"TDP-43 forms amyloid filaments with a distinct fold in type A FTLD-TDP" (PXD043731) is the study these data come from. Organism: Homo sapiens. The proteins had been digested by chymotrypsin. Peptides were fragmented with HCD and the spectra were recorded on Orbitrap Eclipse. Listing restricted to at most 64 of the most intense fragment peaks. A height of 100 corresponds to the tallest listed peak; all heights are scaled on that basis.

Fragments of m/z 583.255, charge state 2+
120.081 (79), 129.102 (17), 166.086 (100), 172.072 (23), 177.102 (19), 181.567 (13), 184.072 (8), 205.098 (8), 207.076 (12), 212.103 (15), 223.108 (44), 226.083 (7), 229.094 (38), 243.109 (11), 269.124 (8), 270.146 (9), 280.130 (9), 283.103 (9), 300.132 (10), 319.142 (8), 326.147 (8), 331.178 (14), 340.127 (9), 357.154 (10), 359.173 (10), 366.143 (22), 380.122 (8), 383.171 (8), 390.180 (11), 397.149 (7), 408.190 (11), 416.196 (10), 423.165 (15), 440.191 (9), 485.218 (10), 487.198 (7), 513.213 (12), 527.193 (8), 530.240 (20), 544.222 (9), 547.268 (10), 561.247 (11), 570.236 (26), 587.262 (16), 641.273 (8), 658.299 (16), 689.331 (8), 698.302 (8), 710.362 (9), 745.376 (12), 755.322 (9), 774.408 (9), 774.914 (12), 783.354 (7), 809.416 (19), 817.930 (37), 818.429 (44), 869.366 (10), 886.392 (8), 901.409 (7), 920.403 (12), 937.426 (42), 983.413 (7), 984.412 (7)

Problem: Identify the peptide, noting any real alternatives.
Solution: GGNPGGFGNQGGF, high, 95%

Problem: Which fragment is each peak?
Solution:
120.081  Imm-F
166.086  y1
172.072  internal-GN
205.098  y2-H2O
212.103  internal-NP
223.108  y2
229.094  b3
243.109  internal-NQ
269.124  internal-GNP
280.130  y3
300.132  internal-GNQ
319.142  internal-FGN
326.147  b4
357.154  internal-GNQG
359.173  internal-PGGF
366.143  b5-NH3
383.171  b5
390.180  y4-H2O
408.190  y4
416.196  internal-PGGFG
423.165  b6-NH3
440.191  b6
530.240  internal-PGGFGN
570.236  b7-NH3
587.262  b7
783.354  y8
869.366  b10-NH3
886.392  b10
920.403  y10-NH3
937.426  y10
983.413  b12-NH3
984.412  b12-NH3 M+1

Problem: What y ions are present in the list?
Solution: y1, y2, y3, y4, y8 and y10.